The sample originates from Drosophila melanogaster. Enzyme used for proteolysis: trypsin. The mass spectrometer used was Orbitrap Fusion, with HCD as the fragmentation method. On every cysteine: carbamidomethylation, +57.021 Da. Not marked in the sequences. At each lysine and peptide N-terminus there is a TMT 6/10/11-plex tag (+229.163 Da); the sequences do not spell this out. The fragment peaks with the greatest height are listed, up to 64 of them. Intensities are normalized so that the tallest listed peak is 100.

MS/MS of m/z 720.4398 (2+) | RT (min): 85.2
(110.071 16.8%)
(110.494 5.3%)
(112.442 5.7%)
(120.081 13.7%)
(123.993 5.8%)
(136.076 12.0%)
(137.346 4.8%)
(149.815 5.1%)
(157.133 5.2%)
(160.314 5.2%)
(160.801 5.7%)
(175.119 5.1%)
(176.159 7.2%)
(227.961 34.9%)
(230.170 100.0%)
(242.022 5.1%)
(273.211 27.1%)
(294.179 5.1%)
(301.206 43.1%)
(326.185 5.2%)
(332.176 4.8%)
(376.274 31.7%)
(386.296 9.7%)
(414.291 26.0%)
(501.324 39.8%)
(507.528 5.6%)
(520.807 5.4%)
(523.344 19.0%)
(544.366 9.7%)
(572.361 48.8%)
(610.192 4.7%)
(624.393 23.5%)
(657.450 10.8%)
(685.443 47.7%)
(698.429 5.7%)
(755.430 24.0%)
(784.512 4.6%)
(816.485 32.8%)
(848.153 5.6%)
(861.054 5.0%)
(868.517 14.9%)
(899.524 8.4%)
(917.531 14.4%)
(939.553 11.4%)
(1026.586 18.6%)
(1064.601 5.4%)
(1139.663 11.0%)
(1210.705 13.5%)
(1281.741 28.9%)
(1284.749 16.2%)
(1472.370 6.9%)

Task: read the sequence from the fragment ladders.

The 2+ precursor ion, m/z 720.4398, has neutral mass 1438.865 Da.

Series: y; read from: C-terminus; start: water plus a proton (19.018):
y1 376.274: +357.256 = K(+229.16)
y2 523.344: +147.070 = F
y3 624.393: +101.049 = T
y4 755.430: +131.037 = M
y5 868.517: +113.087 = L/I
y6 939.553: +71.036 = A
y7 1026.586: +87.033 = S
y8 1139.663: +113.077 = L/I
Interval from the last y ion to the full peptide (MH+): 300.21 = A with the terminal +229.16

Here is the b series, read from the N-terminus and starting from a proton (1.007):
b1 301.206: +300.199 = A with the terminal +229.16
b2 414.291: +113.085 = L/I
b3 501.324: +87.033 = S
b4 572.361: +71.037 = A
b5 685.443: +113.082 = L/I
b6 816.485: +131.042 = M
b7 917.531: +101.046 = T
b8 1064.601: +147.070 = F
From the last b ion to the whole peptide (MH+, less water): 357.26 = K(+229.16)

The matching sequence is ALSALMTFK, which has a calculated mass of 1438.862 Da. The steps do not tell L from I, so the letters chosen there are not shown by the ladders.

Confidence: 0.99
Fragment ions: imm(F) (120.081); cleaved tag (230.170); a1 (273.211); b1 (301.206); y1 (376.274); a2 (386.296); b2 (414.291); b3 (501.324); y2 (523.344); a4 (544.366); b4 (572.361); y3 (624.393); a5 (657.450); b5 (685.443); y4 (755.430); b6 (816.485); y5 (868.517); b7-H2O (899.524); b7 (917.531); y6 (939.553); y7 (1026.586); b8 (1064.601); y8 (1139.663)